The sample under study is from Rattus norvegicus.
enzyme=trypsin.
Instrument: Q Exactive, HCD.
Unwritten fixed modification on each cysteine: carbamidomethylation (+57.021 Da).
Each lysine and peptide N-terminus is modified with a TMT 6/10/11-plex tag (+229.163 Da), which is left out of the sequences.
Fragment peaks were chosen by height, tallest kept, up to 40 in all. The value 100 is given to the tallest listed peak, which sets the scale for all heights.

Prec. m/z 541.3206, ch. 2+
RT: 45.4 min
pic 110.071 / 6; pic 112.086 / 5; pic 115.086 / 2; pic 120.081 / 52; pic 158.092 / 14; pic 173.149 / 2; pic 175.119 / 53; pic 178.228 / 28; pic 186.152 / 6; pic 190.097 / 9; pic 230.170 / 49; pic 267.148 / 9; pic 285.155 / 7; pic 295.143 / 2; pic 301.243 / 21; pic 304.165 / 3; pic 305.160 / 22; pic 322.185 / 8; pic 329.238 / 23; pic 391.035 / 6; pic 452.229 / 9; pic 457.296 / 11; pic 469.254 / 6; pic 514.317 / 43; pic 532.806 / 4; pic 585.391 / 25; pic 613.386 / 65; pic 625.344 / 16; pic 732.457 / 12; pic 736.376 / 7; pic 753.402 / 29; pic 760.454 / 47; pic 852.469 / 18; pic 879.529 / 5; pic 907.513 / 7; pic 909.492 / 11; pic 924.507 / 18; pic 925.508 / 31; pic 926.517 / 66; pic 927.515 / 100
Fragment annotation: 175.119 = y1 +R, 322.185 = y2 +F, 469.254 = y3 +F, 625.344 = y5 +GV, 753.402 = y6 +Q, 329.238 = b1 +V, 457.296 = b2 +Q, 514.317 = b3 +G, 613.386 = b4 +V, 760.454 = b5 +F, 158.092 = y1-NH3, 305.160 = y2-NH3, 452.229 = y3-NH3, 736.376 = y6-NH3, 301.243 = a1, 585.391 = a4, 732.457 = a5, 532.806 = precursor-NH3²⁺, 267.148 = int. FF-CO, 285.155 = int. QGV, 295.143 = int. FF, 304.165 = int. GVF, 112.086 = immonium R-NH3, 120.081 = immonium F, 230.170 = whole tag
Candidate: VQGVFFR
Posterior probability: 0.99
Next best: nothing close
Modified residues: only the fixed ones | Elemental formula: C49[13C]4H81N12[15N]O11 | Calculated mass: 1080.6283 Da | Share of listed intensity explained: 63% | Cleavages seen: 6 of 6 | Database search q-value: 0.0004 | Source protein: acylphosphatase (Acyp1, A0A0G2K899) | Protein's organism: Rattus norvegicus | Measured neutral mass: 1080.627 Da